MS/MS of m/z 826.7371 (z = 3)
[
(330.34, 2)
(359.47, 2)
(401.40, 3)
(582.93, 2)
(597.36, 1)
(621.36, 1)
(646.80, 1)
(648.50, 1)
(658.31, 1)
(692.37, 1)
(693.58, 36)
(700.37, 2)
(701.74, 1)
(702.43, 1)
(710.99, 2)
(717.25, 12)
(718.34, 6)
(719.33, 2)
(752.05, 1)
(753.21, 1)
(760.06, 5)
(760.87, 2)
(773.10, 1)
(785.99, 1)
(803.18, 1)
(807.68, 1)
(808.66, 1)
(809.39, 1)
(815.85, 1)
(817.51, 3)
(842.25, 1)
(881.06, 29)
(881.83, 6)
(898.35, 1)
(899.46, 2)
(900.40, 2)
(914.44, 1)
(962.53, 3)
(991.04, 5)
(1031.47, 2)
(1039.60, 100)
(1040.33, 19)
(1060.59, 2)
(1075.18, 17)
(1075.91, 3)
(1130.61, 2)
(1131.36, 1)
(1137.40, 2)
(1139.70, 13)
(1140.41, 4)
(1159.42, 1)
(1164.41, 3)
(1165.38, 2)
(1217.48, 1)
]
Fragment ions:
582.93 → y10^2
710.99 → y12^2
881.06 → y15^2
962.53 → y16^2
991.04 → y17^2
1039.60 → y18^2
693.58 → y18^3
1075.18 → y19^2
717.25 → y19^3
1139.70 → y20^2
401.40 → b4
Match: SLEAPGYPQDQKPFVEAFDSPR
Match confidence: 99%
Other possibilities: n/a
Modifications: none
Molecular formula: C112H164N28O36
Calculated mass: 2477.1863 Da
Intensity explained: 69%
Bonds covered: 8 of 21
Source protein: RRM domain-containing protein (BEMITA_LOCUS9693, A0A9P0AGH0)
Position in protein: 414-435
Protein's organism: Bemisia tabaci
Observed mass: 2477.189 Da
Stretches of unproven order: S1-L2, P8-D10, Q11-K12, P13-R22

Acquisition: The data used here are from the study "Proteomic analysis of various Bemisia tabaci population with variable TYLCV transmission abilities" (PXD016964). Organism: Bemisia tabaci. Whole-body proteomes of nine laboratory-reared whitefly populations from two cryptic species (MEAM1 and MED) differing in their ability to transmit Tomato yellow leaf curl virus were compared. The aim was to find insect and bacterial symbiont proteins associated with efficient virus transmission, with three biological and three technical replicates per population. Sample details: material: whole adult insects; medium: cotton seedlings. Digest: trypsin. The mass spectrometer used for acquisition was LTQ Orbitrap Velos. Expect fragment mass errors of up to 0.5 m/z.